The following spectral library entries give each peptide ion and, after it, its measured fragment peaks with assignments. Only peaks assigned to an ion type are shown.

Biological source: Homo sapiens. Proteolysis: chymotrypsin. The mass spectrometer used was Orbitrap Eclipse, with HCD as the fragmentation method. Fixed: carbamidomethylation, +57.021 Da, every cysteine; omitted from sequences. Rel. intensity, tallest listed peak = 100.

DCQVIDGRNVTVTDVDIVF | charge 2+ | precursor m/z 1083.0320
201.123 36 internal-VT
215.102 18 internal-DV
217.081 44 internal-TD
229.118 26 internal-ID
265.154 23 y2
276.064 50 b2
316.150 28 internal-VTD
328.185 17 internal-VID
330.129 30 internal-DVD
404.123 100 b3
431.177 81 internal-TDVD
475.198 18 a4
503.192 86 b4
616.279 20 b5
620.792 28 b11-H2O^2+
629.797 20 b11^2+
1129.545 38 a10
1157.539 75 b10
1240.578 22 b11-H2O
1258.588 56 b11
1329.658 53 a12
1357.655 90 b12
1458.701 20 b13
1459.705 22 b13 isotope
1573.730 49 b14
1574.732 56 b14 isotope
1787.826 48 b16
1788.828 58 b16 isotope
Confidence: almost certain, 99%